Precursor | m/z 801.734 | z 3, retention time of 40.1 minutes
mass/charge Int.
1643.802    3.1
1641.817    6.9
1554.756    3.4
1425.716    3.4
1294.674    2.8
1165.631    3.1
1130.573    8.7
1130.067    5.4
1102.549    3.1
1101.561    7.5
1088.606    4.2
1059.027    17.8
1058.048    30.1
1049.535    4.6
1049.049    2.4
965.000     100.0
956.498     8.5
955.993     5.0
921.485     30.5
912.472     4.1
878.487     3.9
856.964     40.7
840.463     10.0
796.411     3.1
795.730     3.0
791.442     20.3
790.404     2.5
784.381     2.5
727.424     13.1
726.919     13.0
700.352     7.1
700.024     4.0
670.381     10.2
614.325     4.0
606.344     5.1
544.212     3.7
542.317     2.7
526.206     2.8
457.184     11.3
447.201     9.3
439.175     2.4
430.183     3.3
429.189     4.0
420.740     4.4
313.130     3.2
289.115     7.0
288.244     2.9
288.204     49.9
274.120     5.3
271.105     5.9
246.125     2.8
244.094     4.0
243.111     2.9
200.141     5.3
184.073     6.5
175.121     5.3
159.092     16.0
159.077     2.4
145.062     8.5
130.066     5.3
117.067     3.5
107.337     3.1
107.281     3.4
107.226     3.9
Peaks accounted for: {"a2": 117.07, "b2": 145.06, "immonium W": 159.09, "y1": 175.12, "b3-18": 184.07, "int(SW-28)": 246.13, "b4-18": 271.11, "int(SW)": 274.12, "y2": 288.20, "b4": 289.12, "b5-18": 457.18, "y9^2": 542.32, "b6-18": 544.21, "y10^2": 606.34, "y5": 614.33, "y11^2": 670.38, "y12^2": 726.92, "y12^2 M+1": 727.42, "y13^2": 791.44, "p-18^3": 795.73, "y14^2": 856.96, "y15-18^2": 912.47, "y15^2": 921.49, "y16-18^2": 955.99, "y16-17^2": 956.50, "y16^2": 965.00, "y17-17^2": 1049.54, "y17^2": 1058.05, "y18^2": 1101.56, "y19^2": 1130.07, "y19^2 M+1": 1130.57}
Peptide: GSGSWSEMELQQLLSRPNDLR (99%)
Elemental formula: C101H163N31O35S | Theoretical neutral mass: 2402.1649 Da | Backbone bonds with an ion: 14 of 20 | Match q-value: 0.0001 | Protein match: Carbamoyl phosphate synthase large chain (carB, A0A1M6J1Q2) | Order not shown by the fragments: G1-S2, L13-R16, P17-D19

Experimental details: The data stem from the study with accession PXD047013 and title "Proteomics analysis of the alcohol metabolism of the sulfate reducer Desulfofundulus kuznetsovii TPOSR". The sample was taken from Desulfofundulus sp. TPOSR. The sample: strain: TPOSR (DSM 110707); genome: GCF_011393055.1; material: cells; treatment: lactate (20 mM) as electron donor; time: mid-exponential phase. Digest: trypsin. Spectra were recorded on Orbitrap Exploris 480 using HCD fragmentation.